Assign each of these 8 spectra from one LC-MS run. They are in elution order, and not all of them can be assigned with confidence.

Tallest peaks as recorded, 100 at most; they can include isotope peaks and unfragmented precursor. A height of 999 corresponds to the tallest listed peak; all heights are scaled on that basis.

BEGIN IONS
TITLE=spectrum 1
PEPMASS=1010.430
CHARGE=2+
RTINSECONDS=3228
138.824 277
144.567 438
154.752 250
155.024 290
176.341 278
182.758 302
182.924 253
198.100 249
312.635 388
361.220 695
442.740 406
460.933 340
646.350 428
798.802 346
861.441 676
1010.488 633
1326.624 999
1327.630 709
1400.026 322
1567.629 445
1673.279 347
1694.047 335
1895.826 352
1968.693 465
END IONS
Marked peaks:
361.220	y3
646.350	y6
861.441	y8
1326.624	y13
1327.630	y13 M+1
Sequence: SC[Carbamidomethyl]GGNSMGSYSASQGIDSVR
Conf.: 0.60

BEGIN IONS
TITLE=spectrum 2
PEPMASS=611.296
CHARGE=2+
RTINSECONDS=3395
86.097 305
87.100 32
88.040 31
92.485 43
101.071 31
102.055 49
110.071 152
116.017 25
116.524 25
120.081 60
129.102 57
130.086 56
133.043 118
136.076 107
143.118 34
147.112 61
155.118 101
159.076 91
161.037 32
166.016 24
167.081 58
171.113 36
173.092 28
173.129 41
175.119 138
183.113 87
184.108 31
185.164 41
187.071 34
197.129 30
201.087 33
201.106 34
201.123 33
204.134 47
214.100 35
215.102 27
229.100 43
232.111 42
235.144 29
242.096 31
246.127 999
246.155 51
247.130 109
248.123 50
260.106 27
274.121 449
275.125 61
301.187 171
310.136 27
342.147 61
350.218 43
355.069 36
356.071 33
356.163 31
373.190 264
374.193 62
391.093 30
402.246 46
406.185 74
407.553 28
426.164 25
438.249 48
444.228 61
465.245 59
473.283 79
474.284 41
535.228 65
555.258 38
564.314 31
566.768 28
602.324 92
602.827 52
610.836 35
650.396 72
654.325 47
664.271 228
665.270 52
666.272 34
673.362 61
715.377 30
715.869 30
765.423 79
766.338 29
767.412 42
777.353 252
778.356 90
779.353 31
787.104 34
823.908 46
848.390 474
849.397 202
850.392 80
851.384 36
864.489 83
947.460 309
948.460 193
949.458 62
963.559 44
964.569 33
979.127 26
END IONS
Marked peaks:
86.097	imm(L/I)
87.100	imm(L/I) M+1
102.055	imm(E)
133.043	a1
143.118	int VA-CO
171.113	int VA
175.119	y1
246.127	a2
246.155	y2
247.130	a2 M+1
274.121	b2
275.125	b2 M+1
373.190	b3
374.193	b3 M+1
406.185	y3
444.228	b4
535.228	y4
664.271	y5
665.270	y5 M+1
666.272	y5 M+2
777.353	y6
778.356	y6 M+1
779.353	y6 M+2
848.390	y7
849.397	y7 M+1
947.460	y8
948.460	y8 M+1
949.458	y8 M+2
Sequence: C[Carbamidomethyl]LVAIEEC[Carbamidomethyl]AR via the M+1 peak
Conf.: 0.99
Explained intensity: 58%
Order not shown by the fragments: C1-L2

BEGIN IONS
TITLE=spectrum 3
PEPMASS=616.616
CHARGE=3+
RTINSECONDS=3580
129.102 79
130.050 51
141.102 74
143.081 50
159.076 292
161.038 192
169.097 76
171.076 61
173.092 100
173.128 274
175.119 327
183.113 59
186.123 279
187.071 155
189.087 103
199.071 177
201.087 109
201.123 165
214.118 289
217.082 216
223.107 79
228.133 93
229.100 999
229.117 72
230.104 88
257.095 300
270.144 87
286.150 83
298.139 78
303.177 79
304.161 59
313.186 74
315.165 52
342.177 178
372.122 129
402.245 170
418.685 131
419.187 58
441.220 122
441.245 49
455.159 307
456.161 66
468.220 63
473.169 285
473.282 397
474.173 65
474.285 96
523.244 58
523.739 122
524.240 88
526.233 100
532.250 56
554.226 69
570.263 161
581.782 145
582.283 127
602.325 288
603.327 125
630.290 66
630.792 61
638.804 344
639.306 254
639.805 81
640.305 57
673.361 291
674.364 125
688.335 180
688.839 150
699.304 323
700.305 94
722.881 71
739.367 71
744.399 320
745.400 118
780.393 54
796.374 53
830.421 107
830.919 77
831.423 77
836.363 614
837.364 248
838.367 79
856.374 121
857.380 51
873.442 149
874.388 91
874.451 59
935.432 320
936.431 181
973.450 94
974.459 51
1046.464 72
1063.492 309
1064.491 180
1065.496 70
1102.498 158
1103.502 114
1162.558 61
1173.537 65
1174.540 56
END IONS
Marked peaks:
173.128	int TV-CO
175.119	y1
183.113	int TV-H2O
186.123	int VN-CO
189.087	int DT-CO
199.071	int DT-H2O
201.123	int TV
214.118	int VN
217.082	int DT
228.133	int VQ
229.100	a2
229.117	int ID
230.104	a2 M+1
257.095	b2
286.150	y2-H2O
304.161	y2
313.186	int VNV
315.165	int TVN
342.177	int NVQ
372.122	b3
418.685	y6++
419.187	y6++ M+1
441.220	y3
441.245	int VNVQ
455.159	b4-H2O
456.161	b4-H2O M+1
468.220	y7++
473.169	b4
474.173	b4 M+1
523.244	y8-H2O++
523.739	y8-NH3++
524.240	y8-NH3++ M+1
532.250	y8++
554.226	b5-H2O
570.263	y4
581.782	y9++
582.283	y9++ M+1
630.290	y10-NH3++
630.792	y10-NH3++ M+1
638.804	y10++
639.306	y10++ M+1
639.805	y10++ M+2
640.305	y10++ M+3
688.335	y11++
688.839	y11++ M+1
699.304	y5
700.305	y5 M+1
796.374	y13++
836.363	y6
837.364	y6 M+1
838.367	y6 M+2
935.432	y7
936.431	y7 M+1
1046.464	y8-NH3
1063.492	y8
1064.491	y8 M+1
1065.496	y8 M+2
1162.558	y9
Sequence: C[Pyro-carbamidomethyl]IDTVNVQVHEEHER
Conf.: 0.75

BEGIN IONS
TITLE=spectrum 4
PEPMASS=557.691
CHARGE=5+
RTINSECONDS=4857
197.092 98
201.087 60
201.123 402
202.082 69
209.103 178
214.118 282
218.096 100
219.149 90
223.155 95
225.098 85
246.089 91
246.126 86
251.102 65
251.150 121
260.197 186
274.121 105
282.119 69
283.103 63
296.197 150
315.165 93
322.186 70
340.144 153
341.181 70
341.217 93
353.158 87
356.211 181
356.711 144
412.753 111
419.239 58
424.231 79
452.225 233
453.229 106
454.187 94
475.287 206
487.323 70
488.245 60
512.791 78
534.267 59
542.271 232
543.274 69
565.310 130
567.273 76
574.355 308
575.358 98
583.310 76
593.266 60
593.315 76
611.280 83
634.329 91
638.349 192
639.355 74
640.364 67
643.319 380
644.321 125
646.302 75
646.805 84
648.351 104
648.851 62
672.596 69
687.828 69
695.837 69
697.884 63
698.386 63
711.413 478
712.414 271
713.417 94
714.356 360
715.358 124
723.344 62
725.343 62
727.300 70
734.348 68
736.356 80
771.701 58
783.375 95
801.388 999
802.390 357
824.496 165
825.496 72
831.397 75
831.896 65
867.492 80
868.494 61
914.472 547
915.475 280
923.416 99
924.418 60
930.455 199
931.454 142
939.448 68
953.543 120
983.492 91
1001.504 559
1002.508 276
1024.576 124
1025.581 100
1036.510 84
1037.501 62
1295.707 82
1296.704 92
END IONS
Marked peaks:
197.092	b2-NH3
214.118	b2
260.197	y2
282.119	int GSH
315.165	int SNI
322.186	int AHL
340.144	int MAH
341.217	int NII
353.158	int GSHA
356.211	y6++
356.711	y6++ M+1
412.753	y7++
452.225	int IHSN
453.229	int MAHL
454.187	int NMAH
487.323	y4
512.791	y9++
574.355	y5
575.358	y5 M+1
648.351	y12++
648.851	y12++ M+1
695.837	b13++
697.884	y13++
698.386	y13++ M+1
711.413	y6
712.414	y6 M+1
713.417	y6 M+2
824.496	y7
825.496	y7 M+1
831.397	b16++
831.896	b16++ M+1
939.448	b8
953.543	y8
1024.576	y9
1025.581	y9 M+1
Sequence: VNMAHLC[Carbamidomethyl]IVGSHAVN[Deamidated]GVAEIHSNIIK
Conf.: 0.95
Explained intensity: 33%
Order not shown by the fragments: V1-N2, M3-I8, V9-A13, N15-G16, N23-I24, I25-K26

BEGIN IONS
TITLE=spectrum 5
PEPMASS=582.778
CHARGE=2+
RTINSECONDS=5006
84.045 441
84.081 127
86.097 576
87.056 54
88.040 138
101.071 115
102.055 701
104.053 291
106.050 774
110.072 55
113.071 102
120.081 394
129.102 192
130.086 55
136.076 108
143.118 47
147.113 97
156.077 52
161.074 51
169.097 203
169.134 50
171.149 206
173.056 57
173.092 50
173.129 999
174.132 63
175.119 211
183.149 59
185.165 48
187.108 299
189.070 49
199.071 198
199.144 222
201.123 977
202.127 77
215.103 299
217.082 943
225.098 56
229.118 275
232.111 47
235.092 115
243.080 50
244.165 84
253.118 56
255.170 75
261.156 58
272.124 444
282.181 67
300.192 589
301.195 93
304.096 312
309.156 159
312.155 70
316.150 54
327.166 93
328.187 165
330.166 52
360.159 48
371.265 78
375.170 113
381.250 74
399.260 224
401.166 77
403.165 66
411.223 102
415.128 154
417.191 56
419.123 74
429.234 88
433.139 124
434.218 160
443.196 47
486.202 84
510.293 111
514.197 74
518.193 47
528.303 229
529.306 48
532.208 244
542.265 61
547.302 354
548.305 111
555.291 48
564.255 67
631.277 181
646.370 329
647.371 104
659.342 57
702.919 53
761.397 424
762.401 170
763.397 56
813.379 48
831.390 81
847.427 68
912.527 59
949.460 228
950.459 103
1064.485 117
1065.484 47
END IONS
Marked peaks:
84.045	imm(E-H2O)
88.040	y1-H2O
102.055	imm(E)
104.053	imm(M)
106.050	y1
173.129	a2
174.132	a2 M+1
201.123	b2
202.127	b2 M+1
217.082	y2-H2O
235.092	y2
272.124	int GDV
282.181	b3-H2O
300.192	b3
301.195	b3 M+1
304.096	int MGD
316.150	y3-H2O
328.187	int VVE
360.159	int VEM
371.265	a4
381.250	b4-H2O
399.260	b4
401.166	int GDVE
403.165	int MGDV
433.139	int EMGD
510.293	b5-H2O
528.303	b5
529.306	b5 M+1
659.342	b6
813.379	b8-H2O
831.390	b8
Sequence: TVVVEMGDVES
Conf.: 0.99
Explained intensity: 49%
Order not shown by the fragments: T1-V2, G7-D8

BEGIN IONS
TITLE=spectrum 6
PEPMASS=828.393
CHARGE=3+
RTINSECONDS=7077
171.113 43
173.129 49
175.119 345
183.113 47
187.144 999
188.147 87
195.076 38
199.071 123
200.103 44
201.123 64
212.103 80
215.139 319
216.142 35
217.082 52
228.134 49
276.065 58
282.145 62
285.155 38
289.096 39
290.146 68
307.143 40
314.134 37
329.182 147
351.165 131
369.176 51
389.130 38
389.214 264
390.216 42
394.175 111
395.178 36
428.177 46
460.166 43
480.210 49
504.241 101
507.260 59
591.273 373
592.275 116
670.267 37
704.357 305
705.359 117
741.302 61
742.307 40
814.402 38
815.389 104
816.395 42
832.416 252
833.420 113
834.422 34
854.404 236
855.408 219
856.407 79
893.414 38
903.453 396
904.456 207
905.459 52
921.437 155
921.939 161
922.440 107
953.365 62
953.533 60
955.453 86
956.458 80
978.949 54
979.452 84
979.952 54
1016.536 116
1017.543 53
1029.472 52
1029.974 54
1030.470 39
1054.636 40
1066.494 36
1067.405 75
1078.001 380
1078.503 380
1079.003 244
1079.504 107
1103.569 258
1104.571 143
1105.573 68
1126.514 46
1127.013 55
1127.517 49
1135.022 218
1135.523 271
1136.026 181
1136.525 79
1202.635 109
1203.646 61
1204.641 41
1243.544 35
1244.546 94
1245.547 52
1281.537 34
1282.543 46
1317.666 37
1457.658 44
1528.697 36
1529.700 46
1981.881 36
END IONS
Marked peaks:
173.129	int SL-CO
175.119	y1
183.113	int SL-H2O
187.144	a2
188.147	a2 M+1
200.103	int AQ
201.123	int SL
212.103	int NP
215.139	b2
216.142	b2 M+1
228.134	int IN
276.065	int C[Carbamidomethyl]D
290.146	y2
329.182	b3
389.214	y3
390.216	y3 M+1
504.241	y4
591.273	y5
592.275	y5 M+1
704.357	y6
705.359	y6 M+1
814.402	y7-H2O
815.389	y7-NH3
816.395	y7-NH3 M+1
832.416	y7
833.420	y7 M+1
834.422	y7 M+2
903.453	y8
904.456	y8 M+1
905.459	y8 M+2
978.949	y18++
979.452	y18++ M+1
979.952	y18++ M+2
1016.536	y9
1017.543	y9 M+1
1029.472	y19++
1029.974	y19++ M+1
1030.470	y19++ M+2
1078.001	y20++
1078.503	y20++ M+1
1079.003	y20++ M+2
1079.504	y20++ M+3
1103.569	y10
1104.571	y10 M+1
1105.573	y10 M+2
1126.514	y21-NH3++
1127.013	y21-NH3++ M+1
1127.517	y21-NH3++ M+2
1135.022	y21++
1135.523	y21++ M+1
1136.026	y21++ M+2
1136.525	y21++ M+3
1202.635	y11
1203.646	y11 M+1
1204.641	y11 M+2
1281.537	b12
1282.543	b12 M+1
1317.666	y12
Sequence: TINPTDGTAIC[Carbamidomethyl]DVSLAQISDVDR with a sodium ion in place of a proton (+21.982 Da); the site is not settled
Conf.: 0.90

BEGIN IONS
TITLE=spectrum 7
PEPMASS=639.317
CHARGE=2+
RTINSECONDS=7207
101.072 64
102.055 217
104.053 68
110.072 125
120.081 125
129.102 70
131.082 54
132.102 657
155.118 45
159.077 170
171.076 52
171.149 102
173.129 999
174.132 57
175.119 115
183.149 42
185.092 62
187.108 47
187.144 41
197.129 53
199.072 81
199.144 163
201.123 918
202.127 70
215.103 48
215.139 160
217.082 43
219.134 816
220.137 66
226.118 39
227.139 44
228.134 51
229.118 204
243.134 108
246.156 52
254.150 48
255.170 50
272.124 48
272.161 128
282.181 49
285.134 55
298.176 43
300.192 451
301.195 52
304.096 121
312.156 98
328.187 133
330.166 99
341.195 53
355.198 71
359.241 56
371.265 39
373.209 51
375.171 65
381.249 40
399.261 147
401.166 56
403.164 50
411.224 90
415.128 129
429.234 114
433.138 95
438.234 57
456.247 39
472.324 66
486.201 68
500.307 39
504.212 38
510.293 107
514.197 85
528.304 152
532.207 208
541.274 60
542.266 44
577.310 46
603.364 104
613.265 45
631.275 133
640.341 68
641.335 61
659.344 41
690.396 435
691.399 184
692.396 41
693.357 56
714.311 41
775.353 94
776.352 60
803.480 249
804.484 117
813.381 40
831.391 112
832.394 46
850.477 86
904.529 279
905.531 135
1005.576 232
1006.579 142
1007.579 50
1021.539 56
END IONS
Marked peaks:
102.055	imm(E)
104.053	imm(M)
132.102	y1
171.149	int VV-CO
173.129	a2
174.132	a2 M+1
187.108	int DV-CO
199.072	int ES-H2O
199.144	int VV
201.123	b2
202.127	b2 M+1
215.103	int DV
217.082	int ES
219.134	y2
220.137	y2 M+1
229.118	int VE
272.124	int GDV
282.181	b3-H2O
300.192	b3
301.195	b3 M+1
304.096	int MGD
328.187	int VVE
330.166	y3-H2O
371.265	a4
381.249	b4-H2O
399.261	b4
401.166	int GDVE
403.164	int MGDV
429.234	y4-H2O
433.138	int EMGD
500.307	a5
510.293	b5-H2O
528.304	b5
641.335	b6-H2O
659.344	b6
813.381	b8-H2O
831.391	b8
832.394	b8 M+1
Sequence: TVVVEMGDVESL
Conf.: 0.99
Explained intensity: 54%
Order not shown by the fragments: T1-V2, G7-D8, V9-E10

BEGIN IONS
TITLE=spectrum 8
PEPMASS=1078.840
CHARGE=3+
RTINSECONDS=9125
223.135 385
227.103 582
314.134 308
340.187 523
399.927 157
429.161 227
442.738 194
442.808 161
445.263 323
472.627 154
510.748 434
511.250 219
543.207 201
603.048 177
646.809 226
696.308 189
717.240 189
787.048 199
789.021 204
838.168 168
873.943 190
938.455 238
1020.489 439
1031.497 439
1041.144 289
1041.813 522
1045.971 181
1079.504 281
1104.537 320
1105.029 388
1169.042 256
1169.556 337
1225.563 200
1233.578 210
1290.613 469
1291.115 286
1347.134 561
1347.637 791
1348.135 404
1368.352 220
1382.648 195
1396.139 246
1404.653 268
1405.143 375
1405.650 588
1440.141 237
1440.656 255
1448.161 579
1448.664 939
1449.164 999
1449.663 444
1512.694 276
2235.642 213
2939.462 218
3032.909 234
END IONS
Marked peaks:
223.135	y3++
227.103	int PE
314.134	int PES
340.187	b3
429.161	int PESN[Deamidated]
445.263	y3
510.748	y8++
511.250	y8++ M+1
543.207	int PESN[Deamidated]N
1020.489	y8
1041.144	y26+++
1104.537	y18++
1105.029	y18++ M+1
1169.042	y19++
1233.578	y20++
1347.134	y22++
1347.637	y22++ M+1
1348.135	y22++ M+2
1396.139	y23-NH3++
1404.653	y23++
1405.143	y23++ M+1
1405.650	y23++ M+2
1448.161	y24++
1448.664	y24++ M+1
1449.164	y24++ M+2
1449.663	y24++ M+3
1512.694	y25++
Sequence: LPESN[Deamidated]NLEEFWENLLNGVDMVTEDNRR
Conf.: 0.85
Explained intensity: 63%
Order not shown by the fragments: N6-L7, F10-D19, M20-D24, N25-R27

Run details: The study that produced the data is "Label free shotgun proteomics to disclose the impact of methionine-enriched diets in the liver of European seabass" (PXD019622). The sample comes from Dicentrarchus labrax. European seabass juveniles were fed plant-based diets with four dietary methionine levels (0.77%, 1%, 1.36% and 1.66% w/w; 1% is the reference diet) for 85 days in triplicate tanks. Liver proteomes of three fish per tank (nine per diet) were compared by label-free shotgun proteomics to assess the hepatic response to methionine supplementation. Proteins were digested with trypsin. MS used: Q Exactive.